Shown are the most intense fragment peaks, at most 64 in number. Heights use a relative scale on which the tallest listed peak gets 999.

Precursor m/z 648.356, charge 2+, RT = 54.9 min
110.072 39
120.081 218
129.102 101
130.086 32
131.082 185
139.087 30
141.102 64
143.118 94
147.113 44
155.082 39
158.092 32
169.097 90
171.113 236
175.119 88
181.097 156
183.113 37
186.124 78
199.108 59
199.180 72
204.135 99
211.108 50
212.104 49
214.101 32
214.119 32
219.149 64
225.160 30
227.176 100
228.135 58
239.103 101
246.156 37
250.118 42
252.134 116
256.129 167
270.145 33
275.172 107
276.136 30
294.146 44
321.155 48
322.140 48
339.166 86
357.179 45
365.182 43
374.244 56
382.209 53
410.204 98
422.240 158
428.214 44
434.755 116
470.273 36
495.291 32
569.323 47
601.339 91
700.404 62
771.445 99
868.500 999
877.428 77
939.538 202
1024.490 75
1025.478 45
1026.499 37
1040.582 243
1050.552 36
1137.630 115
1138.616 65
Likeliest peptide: [Carbamidomethyl]-TPTAPAVNLAGAR
Match probability: 80%
Precursor neutral mass: 1294.697 Da
Peak identities:
868.500: y9
1040.582: y11
171.113: internal-AV
939.538: y10
131.082: a1
256.129: b2
181.097: internal-PT-H2O
252.134: internal-PTA-H2O
434.755: y9^2
1137.630: y12
771.445: y8
410.204: b4-H2O
143.118: internal-AV-CO
601.339: y6
169.097: internal-AP
175.119: y1
339.166: b3-H2O
186.124: internal-VN-CO
141.102: internal-AP-CO
700.404: y7
199.108: internal-PT
228.135: a2
382.209: internal-PAVN
569.323: y12^2
357.179: b3
428.214: b4
246.156: y2
470.273: y10^2
1050.552: b11
270.145: internal-PTA
214.119: internal-VN
495.291: internal-PAVNL
158.092: y1-NH3

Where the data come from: The study's record names Escherichia coli and Homo sapiens. The sample: strain: HEK-293; material: cells; method: Q Exactive, data-dependent HCD, unlabeled. Protein digestion was performed with trypsin. Acquired with HCD fragmentation.